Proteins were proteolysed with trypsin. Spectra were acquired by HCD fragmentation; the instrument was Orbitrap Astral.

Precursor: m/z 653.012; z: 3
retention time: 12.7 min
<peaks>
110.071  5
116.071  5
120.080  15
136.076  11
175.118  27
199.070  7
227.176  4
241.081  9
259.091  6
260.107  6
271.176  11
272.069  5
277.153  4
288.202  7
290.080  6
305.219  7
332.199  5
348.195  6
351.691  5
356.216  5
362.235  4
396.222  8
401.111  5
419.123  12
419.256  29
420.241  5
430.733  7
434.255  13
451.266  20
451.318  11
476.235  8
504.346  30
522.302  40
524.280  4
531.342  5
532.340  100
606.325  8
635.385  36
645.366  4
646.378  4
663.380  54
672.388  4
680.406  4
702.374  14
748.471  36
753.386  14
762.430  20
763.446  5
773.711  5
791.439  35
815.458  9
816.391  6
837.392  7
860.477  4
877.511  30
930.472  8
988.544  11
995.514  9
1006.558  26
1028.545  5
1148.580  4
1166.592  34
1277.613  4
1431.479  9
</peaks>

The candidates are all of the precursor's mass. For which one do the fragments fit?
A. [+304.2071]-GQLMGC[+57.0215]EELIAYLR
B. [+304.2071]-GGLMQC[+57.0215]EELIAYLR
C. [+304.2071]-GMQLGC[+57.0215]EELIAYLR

B. Matches (b and y ions) = 11 for A, 14 for B and 11 for C.

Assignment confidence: firm, 99%
Peak assignments: 136.076 immonium Y, 175.118 y1, 227.176 int(LI), 241.081 int(EE-H2O), 259.091 int(EE), 260.107 int(MQ), 271.176 y2-NH3, 272.069 int(C[+57.0215]E-H2O), 277.153 int(YL), 288.202 y2, 290.080 int(C[+57.0215]E), 356.216 int(ELI), 362.235 b1, 401.111 int(C[+57.0215]EE-H2O), 419.123 int(C[+57.0215]EE), 419.256 b2, 451.266 y3, 504.346 a3, 522.302 y4, 532.340 b3, 635.385 y5, 645.366 b4-H2O, 663.380 b4, 748.471 y6, 763.446 a5, 791.439 b5, 877.511 y7, 988.544 y8-H2O, 1006.558 y8, 1148.580 y9-H2O, 1166.592 y9, 1277.613 y10-NH3